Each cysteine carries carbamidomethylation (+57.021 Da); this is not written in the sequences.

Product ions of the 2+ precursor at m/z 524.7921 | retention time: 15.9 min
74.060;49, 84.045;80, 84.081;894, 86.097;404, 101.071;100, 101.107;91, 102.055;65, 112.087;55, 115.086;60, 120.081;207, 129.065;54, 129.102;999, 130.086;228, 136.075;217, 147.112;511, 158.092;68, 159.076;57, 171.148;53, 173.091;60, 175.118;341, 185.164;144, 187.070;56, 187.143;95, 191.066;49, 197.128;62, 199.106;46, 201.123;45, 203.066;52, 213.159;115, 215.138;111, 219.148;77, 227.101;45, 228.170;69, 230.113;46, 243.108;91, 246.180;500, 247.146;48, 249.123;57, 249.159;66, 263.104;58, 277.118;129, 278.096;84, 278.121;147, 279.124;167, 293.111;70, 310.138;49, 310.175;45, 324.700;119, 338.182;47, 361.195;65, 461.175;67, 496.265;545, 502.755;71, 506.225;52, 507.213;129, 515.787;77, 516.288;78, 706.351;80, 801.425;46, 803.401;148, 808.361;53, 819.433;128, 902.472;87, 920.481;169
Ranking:
- KTINQW[Dioxidation]VK (prob. 0.85)
Modifications: dioxidation on W6 | Chemical formula: C47H77N13O14 | Error: -1.6 ppm | Bonds covered: 5 of 7 | Species: Homo sapiens | Precursor neutral mass: 1047.570 Da | Order not fixed by the main ion series: N4-W6
Labelled peaks:
74.060;49 <imm. T>, 84.045;80 <imm. Q-NH3>, 84.081;894 <imm. K-NH3>, 86.097;404 <imm. L/I>, 101.071;100 <imm. Q>, 101.107;91 <a1>, 102.055;65 <none>, 112.087;55 <none>, 115.086;60 <none>, 120.081;207 <none>, 129.065;54 <none>, 129.102;999 <y1-H2O>, 130.086;228 <y1-NH3>, 136.075;217 <none>, 147.112;511 <y1>, 158.092;68 <none>, 159.076;57 <none>, 171.148;53 <none>, 173.091;60 <none>, 175.118;341 <none>, 185.164;144 <none>, 187.070;56 <none>, 187.143;95 <none>, 191.066;49 <none>, 197.128;62 <none>, 199.106;46 <none>, 201.123;45 <none>, 203.066;52 <none>, 213.159;115 <none>, 215.138;111 <none>, 219.148;77 <none>, 227.101;45 <none>, 228.170;69 <y2-H2O>, 230.113;46 <none>, 243.108;91 <none>, 246.180;500 <y2>, 247.146;48 <none>, 249.123;57 <none>, 249.159;66 <none>, 263.104;58 <none>, 277.118;129 <none>, 278.096;84 <none>, 278.121;147 <none>, 279.124;167 <none>, 293.111;70 <none>, 310.138;49 <none>, 310.175;45 <none>, 324.700;119 <none>, 338.182;47 <none>, 361.195;65 <none>, 461.175;67 <internal NQW[Dioxidation]>, 496.265;545 <none>, 502.755;71 <none>, 506.225;52 <none>, 507.213;129 <none>, 515.787;77 <precursor-H2O++>, 516.288;78 <precursor-H2O++ 13C>, 706.351;80 <y5>, 801.425;46 <none>, 803.401;148 <b6>, 808.361;53 <none>, 819.433;128 <y6>, 902.472;87 <b7>, 920.481;169 <y7>

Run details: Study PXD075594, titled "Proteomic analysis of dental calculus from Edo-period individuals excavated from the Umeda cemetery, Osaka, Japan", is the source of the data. Sample species: Homo sapiens. Experimental condition: material: dental calculus (archaeological). Peptides were produced with trypsin as the protease. Acquired on Q Exactive Plus with HCD.